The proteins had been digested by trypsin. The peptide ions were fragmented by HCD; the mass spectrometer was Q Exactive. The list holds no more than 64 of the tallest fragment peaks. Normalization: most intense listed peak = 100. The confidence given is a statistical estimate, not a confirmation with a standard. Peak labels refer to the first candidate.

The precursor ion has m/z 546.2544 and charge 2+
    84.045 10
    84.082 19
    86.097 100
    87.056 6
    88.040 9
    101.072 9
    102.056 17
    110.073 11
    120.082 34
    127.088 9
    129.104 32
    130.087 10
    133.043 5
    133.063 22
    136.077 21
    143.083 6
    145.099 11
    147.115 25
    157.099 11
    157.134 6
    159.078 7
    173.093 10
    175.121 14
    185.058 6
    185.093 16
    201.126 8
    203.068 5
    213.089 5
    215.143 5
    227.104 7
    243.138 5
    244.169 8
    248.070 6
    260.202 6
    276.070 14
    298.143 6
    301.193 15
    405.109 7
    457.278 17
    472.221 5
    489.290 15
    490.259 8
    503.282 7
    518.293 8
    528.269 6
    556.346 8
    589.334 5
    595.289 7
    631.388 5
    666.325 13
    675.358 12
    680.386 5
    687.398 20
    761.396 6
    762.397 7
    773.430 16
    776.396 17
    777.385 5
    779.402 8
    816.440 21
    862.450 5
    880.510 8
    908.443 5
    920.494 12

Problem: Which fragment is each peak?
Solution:
* 147.115 = y1
* 244.169 = y2
* 301.193 = y3
* 457.278 = y5
* 556.346 = y6
* 687.398 = y7
* 816.440 = y8
* 276.070 = b2
* 405.109 = b3
* 129.104 = y1-H2O
* 130.087 = y1-NH3
* 88.040 = a1
* 248.070 = a2
* 84.045 = imm. E-H2O
* 84.082 = imm. K-NH3
* 102.056 = imm. E

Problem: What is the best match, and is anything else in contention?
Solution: DC[Carbamidomethyl]EMVGVGPK
ID confidence: very high, 99%
Alternatives: n/a

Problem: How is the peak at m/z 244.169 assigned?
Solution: The peak at m/z 244.169 is y2: the last 2 residues (PK), charge 1+.

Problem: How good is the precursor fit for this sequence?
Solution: The m/z calculates to 546.2466, so the error is +14.2 ppm.